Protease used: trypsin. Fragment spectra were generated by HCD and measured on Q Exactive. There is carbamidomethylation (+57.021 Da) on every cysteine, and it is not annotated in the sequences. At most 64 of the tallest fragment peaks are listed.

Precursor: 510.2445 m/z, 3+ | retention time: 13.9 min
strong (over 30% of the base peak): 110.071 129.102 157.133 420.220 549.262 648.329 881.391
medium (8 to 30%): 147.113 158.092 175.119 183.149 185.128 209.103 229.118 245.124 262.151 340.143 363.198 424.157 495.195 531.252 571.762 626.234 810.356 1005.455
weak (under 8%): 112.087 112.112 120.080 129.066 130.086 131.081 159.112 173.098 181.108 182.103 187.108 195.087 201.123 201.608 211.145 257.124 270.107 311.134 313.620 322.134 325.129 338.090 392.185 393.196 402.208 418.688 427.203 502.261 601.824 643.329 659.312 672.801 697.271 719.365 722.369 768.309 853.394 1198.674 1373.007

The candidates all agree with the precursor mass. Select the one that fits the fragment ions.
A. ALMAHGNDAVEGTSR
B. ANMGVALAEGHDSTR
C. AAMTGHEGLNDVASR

Select A (ALMAHGNDAVEGTSR). The b and y ion matches total 14 for A, 3 for B and 3 for C.

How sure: 99%
Fragment matches: 175.119 (y1), 262.151 (y2), 363.198 (y3), 182.103 (y3++), 420.220 (y4), 549.262 (y5), 648.329 (y6), 719.365 (y7), 1005.455 (y10), 571.762 (y11++), 672.801 (y13++), 185.128 (b2), 810.356 (b8), 881.391 (b9), 158.092 (y1-NH3), 245.124 (y2-NH3), 173.098 (y3-H2O++), 402.208 (y4-H2O), 201.608 (y4-H2O++), 531.252 (y5-H2O), 157.133 (a2), 853.394 (a9), 181.108 (internal AH-CO), 195.087 (internal HG), 201.123 (internal VE-CO), 209.103 (internal AH), 229.118 (internal VE), 340.143 (internal MAH), 424.157 (internal HGND), 110.071 (imm(H)), 112.087 (imm(R-NH3))